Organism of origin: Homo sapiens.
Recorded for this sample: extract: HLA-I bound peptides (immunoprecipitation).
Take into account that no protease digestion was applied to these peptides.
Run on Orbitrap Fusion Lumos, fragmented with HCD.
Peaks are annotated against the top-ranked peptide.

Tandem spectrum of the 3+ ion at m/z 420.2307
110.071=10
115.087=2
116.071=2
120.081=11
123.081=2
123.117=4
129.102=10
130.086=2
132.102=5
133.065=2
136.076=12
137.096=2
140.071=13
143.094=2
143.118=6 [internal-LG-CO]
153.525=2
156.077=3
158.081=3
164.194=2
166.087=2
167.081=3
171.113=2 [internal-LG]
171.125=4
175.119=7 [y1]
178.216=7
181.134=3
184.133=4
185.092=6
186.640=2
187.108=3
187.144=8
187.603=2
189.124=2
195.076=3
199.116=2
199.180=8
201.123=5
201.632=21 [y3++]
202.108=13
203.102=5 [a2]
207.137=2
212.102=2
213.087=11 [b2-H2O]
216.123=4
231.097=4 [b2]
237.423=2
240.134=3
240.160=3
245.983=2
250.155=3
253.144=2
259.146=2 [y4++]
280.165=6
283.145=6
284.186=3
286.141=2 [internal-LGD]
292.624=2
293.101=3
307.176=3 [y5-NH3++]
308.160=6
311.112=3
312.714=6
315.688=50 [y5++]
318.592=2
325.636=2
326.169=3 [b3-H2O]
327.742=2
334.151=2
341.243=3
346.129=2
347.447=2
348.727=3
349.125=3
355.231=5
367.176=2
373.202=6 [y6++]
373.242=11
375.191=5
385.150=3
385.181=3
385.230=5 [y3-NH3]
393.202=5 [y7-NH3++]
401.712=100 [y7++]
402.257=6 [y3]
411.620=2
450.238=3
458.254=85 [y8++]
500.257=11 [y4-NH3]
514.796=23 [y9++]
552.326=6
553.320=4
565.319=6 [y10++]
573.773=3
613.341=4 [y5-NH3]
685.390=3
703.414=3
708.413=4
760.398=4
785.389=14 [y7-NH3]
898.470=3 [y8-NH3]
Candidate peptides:
  ETILGDIDRAR	confident
Modifications: none; Formula: C52H91N17O19; Monoisotopic mass: 1257.6677 Da; Error: +2.0 ppm; Backbone bonds with an ion: 9 of 10; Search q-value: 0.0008; Source protein: Crooked neck-like protein 1 (CRNKL1, Q9BZJ0); Protein positions: 650-660; Protein's organism: Homo sapiens; Order taken from the database: R9-A10